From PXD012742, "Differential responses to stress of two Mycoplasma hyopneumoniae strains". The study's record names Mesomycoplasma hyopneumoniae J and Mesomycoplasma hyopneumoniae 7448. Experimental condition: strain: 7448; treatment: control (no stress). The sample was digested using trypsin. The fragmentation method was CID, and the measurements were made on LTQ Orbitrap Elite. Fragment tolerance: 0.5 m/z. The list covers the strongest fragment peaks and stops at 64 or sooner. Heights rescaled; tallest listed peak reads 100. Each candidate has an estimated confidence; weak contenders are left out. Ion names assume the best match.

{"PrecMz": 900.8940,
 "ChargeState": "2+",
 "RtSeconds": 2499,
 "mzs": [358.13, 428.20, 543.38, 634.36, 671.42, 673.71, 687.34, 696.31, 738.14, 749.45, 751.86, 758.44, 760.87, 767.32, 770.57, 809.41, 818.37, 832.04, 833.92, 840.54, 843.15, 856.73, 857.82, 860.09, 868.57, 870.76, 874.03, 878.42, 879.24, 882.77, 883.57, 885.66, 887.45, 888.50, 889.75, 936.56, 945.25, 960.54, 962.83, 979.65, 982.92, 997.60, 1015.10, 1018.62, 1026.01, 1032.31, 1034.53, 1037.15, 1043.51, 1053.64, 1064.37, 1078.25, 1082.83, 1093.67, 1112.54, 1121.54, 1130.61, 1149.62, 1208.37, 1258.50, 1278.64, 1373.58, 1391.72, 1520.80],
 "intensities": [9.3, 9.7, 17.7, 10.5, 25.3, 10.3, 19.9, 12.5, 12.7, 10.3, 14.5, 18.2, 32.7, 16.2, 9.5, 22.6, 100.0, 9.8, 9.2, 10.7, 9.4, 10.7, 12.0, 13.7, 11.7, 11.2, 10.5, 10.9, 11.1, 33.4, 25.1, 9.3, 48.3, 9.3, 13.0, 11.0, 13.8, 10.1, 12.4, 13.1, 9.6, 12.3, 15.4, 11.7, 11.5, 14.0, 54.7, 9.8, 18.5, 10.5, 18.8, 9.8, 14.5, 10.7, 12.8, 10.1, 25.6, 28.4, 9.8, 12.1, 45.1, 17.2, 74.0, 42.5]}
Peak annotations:
818.37 → b14^2
1391.72 → b12
1034.53 → b9
887.45 → b8
1278.64 → b11
1520.80 → b13
760.87 → b13^2
1149.62 → b10
1130.61 → y9
671.42 → b6
1043.51 → y8
758.44 → b7
543.38 → b5
1373.58 → y11
767.32 → y6
1112.54 → y9-H2O
1258.50 → y10
634.36 → y5-H2O
428.20 → b4
888.50 → b8 iso1
Candidate: AKDIDQSEFDELEDF
Estimated probability: 99%
Runners-up: n/a
PTMs: none; Chemical formula: C78H113N17O32; Calculated monoisotopic mass: 1799.7738 Da; Matched intensity: 52%; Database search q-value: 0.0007; Protein: Putative glycine cleavage system H protein (MHJ_0304, Q4AA27); Protein positions: 96-110; Protein's organism: Mesomycoplasma hyopneumoniae; Order not shown by the fragments: A1-I4